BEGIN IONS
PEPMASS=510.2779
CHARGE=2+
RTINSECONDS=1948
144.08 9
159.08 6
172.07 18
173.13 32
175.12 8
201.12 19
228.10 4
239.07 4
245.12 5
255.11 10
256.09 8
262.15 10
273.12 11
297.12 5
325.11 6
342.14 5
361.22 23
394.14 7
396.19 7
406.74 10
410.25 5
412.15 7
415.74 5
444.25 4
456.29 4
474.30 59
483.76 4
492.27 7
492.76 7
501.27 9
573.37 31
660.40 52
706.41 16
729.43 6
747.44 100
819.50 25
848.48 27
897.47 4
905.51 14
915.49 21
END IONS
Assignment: NGTSSVIVSR
Match confidence: 99%
Other contenders: none in contention
Mods: none; Bonds covered: 9 of 9; Protein: F-box/WD repeat-containing protein 11 (FBXW11, Q9UKB1); Residues: 52-61; Order not fixed by the main ion series: none
Matched peaks: 144.08 a2+ | 159.08 int(GT) | 172.07 b2+ | 175.12 y1+ | 245.12 a3+ | 255.11 b3-H2O+ | 256.09 b3-NH3+ | 262.15 y2+ | 273.12 b3+ | 342.14 b4-H2O+ | 361.22 y3+ | 415.74 y8-H2O++ | 444.25 y9-H2O++ | 456.29 y4-H2O+ | 474.30 y4+ | 501.27 prec-H2O++ | 573.37 y5+ | 660.40 y6+ | 729.43 y7-H2O+ | 747.44 y7+ | 848.48 y8+ | 905.51 y9+

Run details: Sampled organism(s): Homo sapiens. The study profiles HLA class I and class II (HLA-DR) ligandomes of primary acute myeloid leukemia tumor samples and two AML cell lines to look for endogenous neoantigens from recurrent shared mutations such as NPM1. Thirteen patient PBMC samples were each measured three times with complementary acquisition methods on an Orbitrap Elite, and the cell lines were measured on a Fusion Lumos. Sample conditions: clinical group: acute myeloid leukemia; extract: HLA-bound peptides (immunoprecipitation). Note that the peptides were measured with no protease digestion. Spectra were acquired by HCD fragmentation.